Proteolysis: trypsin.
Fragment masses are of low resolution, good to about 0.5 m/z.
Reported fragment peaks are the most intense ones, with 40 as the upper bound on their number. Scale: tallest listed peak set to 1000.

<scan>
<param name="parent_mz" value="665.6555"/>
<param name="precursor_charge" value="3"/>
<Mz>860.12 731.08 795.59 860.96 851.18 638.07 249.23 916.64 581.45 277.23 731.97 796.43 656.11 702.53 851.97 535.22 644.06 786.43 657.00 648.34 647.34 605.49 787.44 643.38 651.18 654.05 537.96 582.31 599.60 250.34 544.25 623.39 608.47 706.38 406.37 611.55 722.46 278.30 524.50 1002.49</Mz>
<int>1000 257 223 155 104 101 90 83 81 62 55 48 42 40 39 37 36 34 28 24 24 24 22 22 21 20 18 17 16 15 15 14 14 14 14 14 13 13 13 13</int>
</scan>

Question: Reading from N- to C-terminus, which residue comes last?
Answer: Arginine (R).

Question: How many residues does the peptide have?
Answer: The peptide has 17 residues.

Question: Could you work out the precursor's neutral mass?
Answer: 1993.945 Da = 3 × (m/z − 1.00728).

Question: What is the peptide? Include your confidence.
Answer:
- YLEEGELSDDEIKEGIR: very high, 99%

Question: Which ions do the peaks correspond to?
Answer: a2 at 249.23; b2 at 277.23; b4 at 535.22; y10++ at 581.45; y11++ at 638.07; y12++ at 702.53; y13++ at 731.08; y14-H2O++ at 786.43; y14++ at 795.59; y15-H2O++ at 851.18; y15++ at 860.12; y16++ at 916.64

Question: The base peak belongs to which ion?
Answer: The annotation at m/z 860.12 is y15++, which stands for the last 15 residues (EEGELSDDEIKEGIR), charge 2+.